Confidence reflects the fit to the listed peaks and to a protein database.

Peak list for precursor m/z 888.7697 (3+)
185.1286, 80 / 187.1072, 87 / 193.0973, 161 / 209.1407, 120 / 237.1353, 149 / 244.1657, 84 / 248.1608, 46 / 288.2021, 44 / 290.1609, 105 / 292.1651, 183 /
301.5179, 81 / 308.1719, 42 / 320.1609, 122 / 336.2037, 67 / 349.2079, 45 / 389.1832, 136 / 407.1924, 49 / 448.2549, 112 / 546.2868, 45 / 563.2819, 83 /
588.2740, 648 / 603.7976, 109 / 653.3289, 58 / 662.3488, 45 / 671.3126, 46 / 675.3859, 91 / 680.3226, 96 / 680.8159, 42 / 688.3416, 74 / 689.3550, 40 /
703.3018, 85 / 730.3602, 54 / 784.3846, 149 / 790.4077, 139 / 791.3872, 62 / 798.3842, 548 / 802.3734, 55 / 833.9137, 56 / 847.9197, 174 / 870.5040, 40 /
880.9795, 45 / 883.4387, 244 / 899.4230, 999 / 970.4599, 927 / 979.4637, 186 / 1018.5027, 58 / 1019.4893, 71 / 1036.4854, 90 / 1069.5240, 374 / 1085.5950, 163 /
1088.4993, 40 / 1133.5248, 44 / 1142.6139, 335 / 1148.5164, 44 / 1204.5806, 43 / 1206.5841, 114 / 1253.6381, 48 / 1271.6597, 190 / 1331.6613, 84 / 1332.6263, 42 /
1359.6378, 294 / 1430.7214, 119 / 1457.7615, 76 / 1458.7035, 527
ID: IAWSSYRDGPPEVHVAPVDGGPSDR [0.99]
Modified residues: none
Chemical formula: C117H174N34O38
Calculated mass: 2663.2728 Da
Bond coverage: 11 of 24
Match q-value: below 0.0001
Interpreted peaks:
y(6) 588.2740
y(7) 703.3018
y(8) 802.3734
y(9) 899.4230
y(10) 970.4599
y(11) 1069.5240
y(12) 1206.5841
y(12)++ 603.7976
y(13)++ 653.3289
b(2) 185.1286
b(8) 979.4637
b(9) 1036.4854
b(12) 1359.6378
b(12)++ 680.3226
b(13) 1458.7035
b(14)++ 798.3842
b(15)++ 847.9197
b(16)++ 883.4387
b(12)-H2O++ 671.3126
VH-CO internal 209.1407
VH internal 237.1353
HVA internal 308.1719
VHV internal 336.2037

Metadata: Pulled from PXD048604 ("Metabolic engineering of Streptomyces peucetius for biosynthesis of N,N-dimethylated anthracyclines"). The sample was prepared from Streptomyces peucetius subsp. caesius. The peptides come from proteins digested with trypsin. MS instrument: Q Exactive HF | fragmentation: HCD.